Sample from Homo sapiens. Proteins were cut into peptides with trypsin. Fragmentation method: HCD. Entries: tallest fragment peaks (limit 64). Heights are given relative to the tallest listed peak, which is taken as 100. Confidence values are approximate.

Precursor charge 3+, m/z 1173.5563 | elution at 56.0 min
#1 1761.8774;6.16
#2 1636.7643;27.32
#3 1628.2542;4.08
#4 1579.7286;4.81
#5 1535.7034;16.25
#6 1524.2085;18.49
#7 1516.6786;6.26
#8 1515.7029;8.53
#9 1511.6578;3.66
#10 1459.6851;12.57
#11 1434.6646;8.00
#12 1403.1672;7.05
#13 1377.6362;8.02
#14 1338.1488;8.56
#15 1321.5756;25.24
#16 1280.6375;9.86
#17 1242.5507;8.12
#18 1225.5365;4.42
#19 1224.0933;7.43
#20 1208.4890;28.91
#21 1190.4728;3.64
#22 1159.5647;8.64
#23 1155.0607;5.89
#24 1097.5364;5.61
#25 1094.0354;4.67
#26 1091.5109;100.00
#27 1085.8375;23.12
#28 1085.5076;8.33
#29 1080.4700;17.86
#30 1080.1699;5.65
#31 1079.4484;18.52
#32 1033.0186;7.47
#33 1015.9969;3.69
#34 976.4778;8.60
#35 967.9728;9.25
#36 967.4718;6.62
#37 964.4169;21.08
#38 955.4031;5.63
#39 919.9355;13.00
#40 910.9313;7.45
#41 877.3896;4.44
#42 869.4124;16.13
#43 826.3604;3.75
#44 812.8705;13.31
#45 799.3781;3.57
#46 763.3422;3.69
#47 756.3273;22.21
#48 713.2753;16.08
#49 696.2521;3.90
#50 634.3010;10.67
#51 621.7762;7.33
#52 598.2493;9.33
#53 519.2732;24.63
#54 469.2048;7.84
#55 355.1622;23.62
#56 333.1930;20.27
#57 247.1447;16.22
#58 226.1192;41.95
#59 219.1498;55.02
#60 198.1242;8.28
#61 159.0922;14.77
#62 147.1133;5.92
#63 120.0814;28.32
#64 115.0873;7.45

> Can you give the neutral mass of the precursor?
The expression (m/z − 1.00728) × 3 evaluates to 3517.647 Da.

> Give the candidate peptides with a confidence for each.
FVPQENEDLEMRPGDIITLLEDSNEDWWK - 99%

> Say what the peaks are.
{"120.0814": "F immonium", "147.1133": "y1+", "159.0922": "W immonium", "198.1242": "int. PQ-CO", "219.1498": "a2+", "226.1192": "int. PQ", "247.1447": "b2+", "333.1930": "y2+", "355.1622": "int. PQE", "469.2048": "int. PQEN", "519.2732": "y3+", "598.2493": "int. PQENE", "634.3010": "y4+", "713.2753": "int. PQENED", "763.3422": "y5+", "812.8705": "b14-H2O++", "877.3896": "y6+", "964.4169": "y7+", "967.4718": "y16++", "967.9728": "y16++ M+1", "1015.9969": "y17++", "1079.4484": "y8+", "1091.5109": "y27+++", "1094.0354": "y18++", "1159.5647": "y19++", "1190.4728": "y9-H2O+", "1208.4890": "y9+", "1224.0933": "y20++", "1280.6375": "y21++", "1321.5756": "y10+", "1338.1488": "y22++", "1434.6646": "y11+", "1459.6851": "y24++", "1515.7029": "y25-NH3++", "1524.2085": "y25++", "1535.7034": "y12+", "1579.7286": "y26-NH3++", "1628.2542": "y27-NH3++", "1636.7643": "y27++", "1761.8774": "y14+"}